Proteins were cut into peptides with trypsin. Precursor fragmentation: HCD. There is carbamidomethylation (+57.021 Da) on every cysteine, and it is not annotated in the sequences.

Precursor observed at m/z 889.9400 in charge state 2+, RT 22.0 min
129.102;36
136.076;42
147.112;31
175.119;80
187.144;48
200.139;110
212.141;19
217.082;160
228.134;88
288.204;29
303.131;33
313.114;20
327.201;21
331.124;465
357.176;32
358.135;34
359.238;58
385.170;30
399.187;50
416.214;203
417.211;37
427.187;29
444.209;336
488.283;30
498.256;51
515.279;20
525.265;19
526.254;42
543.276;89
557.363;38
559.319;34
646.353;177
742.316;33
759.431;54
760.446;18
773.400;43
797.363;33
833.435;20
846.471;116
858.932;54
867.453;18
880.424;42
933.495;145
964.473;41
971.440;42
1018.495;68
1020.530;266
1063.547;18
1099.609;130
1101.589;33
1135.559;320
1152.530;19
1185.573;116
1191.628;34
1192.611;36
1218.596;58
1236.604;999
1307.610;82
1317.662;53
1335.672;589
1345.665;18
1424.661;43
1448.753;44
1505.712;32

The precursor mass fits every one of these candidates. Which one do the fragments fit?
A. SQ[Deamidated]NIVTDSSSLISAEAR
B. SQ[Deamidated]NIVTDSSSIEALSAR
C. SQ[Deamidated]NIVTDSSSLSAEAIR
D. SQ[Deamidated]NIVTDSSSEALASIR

The answer is C.

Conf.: 99%
Ion assignments: 175.119 [y1]; 200.139 [internal NI-CO]; 217.082 [b2]; 228.134 [internal NI]; 288.204 [y2]; 303.131 [a3]; 313.114 [b3-H2O]; 327.201 [internal NIV]; 331.124 [b3]; 357.176 [internal Q[Deamidated]NI]; 359.238 [y3]; 416.214 [a4]; 444.209 [b4]; 488.283 [y4]; 515.279 [a5]; 525.265 [b5-H2O]; 526.254 [b5-NH3]; 543.276 [b5]; 559.319 [y5]; 646.353 [y6]; 759.431 [y7]; 846.471 [y8]; 933.495 [y9]; 1020.530 [y10]; 1135.559 [y11]; 1218.596 [y12-H2O]; 1236.604 [y12]; 1317.662 [y13-H2O]; 1335.672 [y13]; 1448.753 [y14]